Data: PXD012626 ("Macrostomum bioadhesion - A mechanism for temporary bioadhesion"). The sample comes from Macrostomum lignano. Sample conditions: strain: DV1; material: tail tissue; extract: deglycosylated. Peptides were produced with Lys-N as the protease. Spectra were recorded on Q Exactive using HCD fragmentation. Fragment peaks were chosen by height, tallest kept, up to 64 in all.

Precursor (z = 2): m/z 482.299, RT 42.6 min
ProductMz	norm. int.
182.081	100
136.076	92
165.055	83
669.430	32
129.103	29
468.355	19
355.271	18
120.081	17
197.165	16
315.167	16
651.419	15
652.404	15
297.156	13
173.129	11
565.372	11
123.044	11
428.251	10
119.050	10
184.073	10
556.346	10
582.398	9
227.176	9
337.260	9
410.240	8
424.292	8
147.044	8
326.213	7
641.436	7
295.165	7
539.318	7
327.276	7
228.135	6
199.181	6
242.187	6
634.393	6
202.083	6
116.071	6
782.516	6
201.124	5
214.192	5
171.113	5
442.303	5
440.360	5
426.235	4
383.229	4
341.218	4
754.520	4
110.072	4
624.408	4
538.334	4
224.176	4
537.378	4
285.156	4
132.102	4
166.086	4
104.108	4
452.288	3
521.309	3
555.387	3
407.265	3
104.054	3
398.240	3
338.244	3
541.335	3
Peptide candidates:
* KLIINSLY	0.99
Calculated mass: 962.5801 Da | Explained intensity: 62% | Cleavages seen: 6 of 7 | Neutral mass: 962.583 Da
Fragment ions: 182.081 (y1+) | 295.165 (y2+) | 242.187 (b2+) | 355.271 (b3+) | 468.355 (b4+) | 582.398 (b5+) | 669.430 (b6+) | 782.516 (b7+) | 224.176 (b2-H2O+) | 337.260 (b3-H2O+) | 338.244 (b3-NH3+) | 565.372 (b5-NH3+) | 651.419 (b6-H2O+) | 652.404 (b6-NH3+) | 326.213 (b6-H2O++) | 214.192 (a2+) | 327.276 (a3+) | 440.360 (a4+) | 641.436 (a6+) | 754.520 (a7+) | 173.129 (internal SL-CO) | 184.073 (internal NS-H2O) | 199.181 (internal LI-CO) | 201.124 (internal SL) | 202.083 (internal NS) | 227.176 (internal LI) | 228.135 (internal IN) | 297.156 (internal INS-H2O) | 315.167 (internal INS) | 341.218 (internal IIN) | 428.251 (internal IINS) | 136.076 (Imm-Y)